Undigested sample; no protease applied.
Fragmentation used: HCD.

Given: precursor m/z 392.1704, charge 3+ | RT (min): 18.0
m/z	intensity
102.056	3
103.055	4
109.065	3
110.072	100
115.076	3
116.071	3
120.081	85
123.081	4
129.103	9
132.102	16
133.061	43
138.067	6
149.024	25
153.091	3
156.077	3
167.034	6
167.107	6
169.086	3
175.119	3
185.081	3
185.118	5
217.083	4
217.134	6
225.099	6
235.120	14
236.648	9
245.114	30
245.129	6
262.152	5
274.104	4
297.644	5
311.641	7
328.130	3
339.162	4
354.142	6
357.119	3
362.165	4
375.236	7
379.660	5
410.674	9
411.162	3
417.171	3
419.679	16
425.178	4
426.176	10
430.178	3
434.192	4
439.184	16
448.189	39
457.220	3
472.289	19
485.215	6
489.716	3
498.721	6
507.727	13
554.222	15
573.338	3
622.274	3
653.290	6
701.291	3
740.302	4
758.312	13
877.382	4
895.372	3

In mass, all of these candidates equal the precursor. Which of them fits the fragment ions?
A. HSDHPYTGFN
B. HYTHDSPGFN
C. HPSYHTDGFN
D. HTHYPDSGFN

The peptide is HPSYHTDGFN (C).

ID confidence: near certain, 99%
Annotation:
m/z 110.072: H immonium
m/z 120.081: F immonium
m/z 133.061: y1
m/z 217.083: internal TD
m/z 235.120: b2
m/z 274.104: internal TDG
m/z 311.641: b5(2+)
m/z 354.142: internal HTD
m/z 362.165: b6(2+)
m/z 410.674: b7-H2O(2+)
m/z 411.162: internal HTDG
m/z 419.679: b7(2+)
m/z 439.184: b8-H2O(2+)
m/z 448.189: b8(2+)
m/z 457.220: a4
m/z 485.215: b4
m/z 622.274: b5
m/z 701.291: internal PSYHTD
m/z 895.372: b8